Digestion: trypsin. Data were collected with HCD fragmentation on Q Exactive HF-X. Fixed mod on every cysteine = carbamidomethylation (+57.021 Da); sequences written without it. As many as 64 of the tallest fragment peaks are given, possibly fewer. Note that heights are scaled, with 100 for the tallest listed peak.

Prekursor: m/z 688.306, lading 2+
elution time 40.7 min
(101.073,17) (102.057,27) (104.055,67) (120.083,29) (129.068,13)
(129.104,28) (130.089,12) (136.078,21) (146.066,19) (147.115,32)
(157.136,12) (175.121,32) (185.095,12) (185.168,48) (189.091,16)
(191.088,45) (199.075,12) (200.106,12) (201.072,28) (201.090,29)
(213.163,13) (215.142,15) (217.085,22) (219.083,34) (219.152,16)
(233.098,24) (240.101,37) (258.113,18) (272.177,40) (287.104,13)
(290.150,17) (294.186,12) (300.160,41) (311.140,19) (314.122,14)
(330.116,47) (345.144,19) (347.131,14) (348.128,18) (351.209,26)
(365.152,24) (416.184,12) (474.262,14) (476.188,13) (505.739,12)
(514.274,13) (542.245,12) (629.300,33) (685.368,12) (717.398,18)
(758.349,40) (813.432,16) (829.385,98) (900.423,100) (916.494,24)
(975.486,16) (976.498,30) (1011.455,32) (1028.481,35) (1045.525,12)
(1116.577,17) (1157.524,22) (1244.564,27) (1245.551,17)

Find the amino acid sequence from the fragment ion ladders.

Precursor neutral mass is 1374.597 Da (m/z 688.306, charge state 2+).

Reading from the C-terminal end, the y series starts at water plus a proton (19.018):
y1 147.115: +128.097 = K
y2 294.186: +147.071 = F
y3 351.209: +57.023 = G
y4 514.274: +163.065 = Y
y5 629.300: +115.026 = maybe D
y6 758.349: +129.049 = E
y7 829.385: +71.036 = A
y8 900.423: +71.038 = A
y9 1028.481: +128.058 = Q
y10 1157.524: +129.043 = E
y11 1244.564: +87.040 = S
MH+ exceeds the last y ion by 131.04, corresponding to M

b series (read from the N-terminus; start 1.007, a proton):
b2 219.083: +218.076 = possibly A + M(+15.99), or M + S
b3 348.128: +129.045 = E
b4 476.188: +128.060 = Q

These steps get as far as MSEQAAE[115.026 Da]YGFK, leaving the gaps open.

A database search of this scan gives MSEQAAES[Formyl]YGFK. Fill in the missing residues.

The gap of 115.026 is S[Formyl], calculated 115.027.
Whole peptide: calculated 1374.576 Da, measured 1374.597.

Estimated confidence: highly likely
Assigned peaks: [(101.07, "immonium Q"), (102.06, "immonium E"), (104.06, "immonium M"), (120.08, "immonium F"), (129.10, "y1-H2O"), (130.09, "y1-NH3"), (136.08, "immonium Y"), (147.12, "y1"), (189.09, "int(SE-CO)"), (191.09, "a2"), (199.08, "int(SE-H2O)"), (200.11, "int(QA)"), (201.07, "b2-H2O"), (201.09, "int(AE)"), (217.09, "int(SE)"), (219.08, "b2"), (240.10, "int(EQ-H2O)"), (258.11, "int(EQ)"), (294.19, "y2"), (330.12, "b3-H2O"), (345.14, "int(SEQ)"), (348.13, "b3"), (351.21, "y3"), (416.18, "int(SEQA)"), (476.19, "b4"), (505.74, "y9-H2O(2+)"), (514.27, "y4"), (629.30, "y5"), (758.35, "y6"), (829.39, "y7"), (900.42, "y8"), (1011.46, "y9-NH3"), (1028.48, "y9"), (1157.52, "y10"), (1244.56, "y11")]